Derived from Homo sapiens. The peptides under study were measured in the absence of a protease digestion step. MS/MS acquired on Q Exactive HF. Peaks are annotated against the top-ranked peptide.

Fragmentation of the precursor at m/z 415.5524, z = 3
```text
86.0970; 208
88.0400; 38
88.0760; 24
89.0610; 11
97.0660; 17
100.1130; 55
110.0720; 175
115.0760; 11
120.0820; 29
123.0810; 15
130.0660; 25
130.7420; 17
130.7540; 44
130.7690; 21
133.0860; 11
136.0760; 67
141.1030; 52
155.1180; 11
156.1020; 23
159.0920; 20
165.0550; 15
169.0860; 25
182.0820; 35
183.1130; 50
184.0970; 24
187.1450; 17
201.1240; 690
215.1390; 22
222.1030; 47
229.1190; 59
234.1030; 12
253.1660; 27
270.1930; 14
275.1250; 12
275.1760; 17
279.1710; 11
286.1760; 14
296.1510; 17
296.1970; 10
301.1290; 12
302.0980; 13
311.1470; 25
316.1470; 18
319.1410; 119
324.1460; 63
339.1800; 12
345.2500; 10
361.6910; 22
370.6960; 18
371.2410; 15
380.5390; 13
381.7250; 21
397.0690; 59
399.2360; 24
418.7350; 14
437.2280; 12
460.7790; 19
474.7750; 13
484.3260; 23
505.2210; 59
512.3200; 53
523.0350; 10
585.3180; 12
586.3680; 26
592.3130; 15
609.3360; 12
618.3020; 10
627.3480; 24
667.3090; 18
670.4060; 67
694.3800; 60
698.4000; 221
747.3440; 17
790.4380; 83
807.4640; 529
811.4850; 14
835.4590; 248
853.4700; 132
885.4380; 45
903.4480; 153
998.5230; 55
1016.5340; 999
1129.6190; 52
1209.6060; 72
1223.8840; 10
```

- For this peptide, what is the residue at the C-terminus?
  Tyrosine (Y).

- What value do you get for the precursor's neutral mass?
  It comes to 1243.635 Da, via (m/z − 1.00728) × 3.

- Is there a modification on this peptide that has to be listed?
  No reportable modification.

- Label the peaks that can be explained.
  182.0820: y1 +Y
319.1410: y2 +H
505.2210: y3 +W
618.3020: y4 +I
747.3440: y5 +E
903.4480: y6 +R
1016.5340: y7 +I
1129.6190: y8 +L
229.1190: b2 +DL
627.3480: b5 +IRE
301.1290: y2-H2O
885.4380: y6-H2O
998.5230: y7-H2O
609.3360: b5-H2O
88.0400: a1
201.1240: a2
270.1930: internal IR
296.1510: internal WH-CO
324.1460: internal WH
399.2360: internal IRE
437.2280: internal IWH
512.3200: internal LIRE
585.3180: internal REIW
86.0970: imm(L/I)
110.0720: imm(H)
136.0760: imm(Y)
159.0920: imm(W)

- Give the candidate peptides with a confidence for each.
  DLIREIWHY, 0.99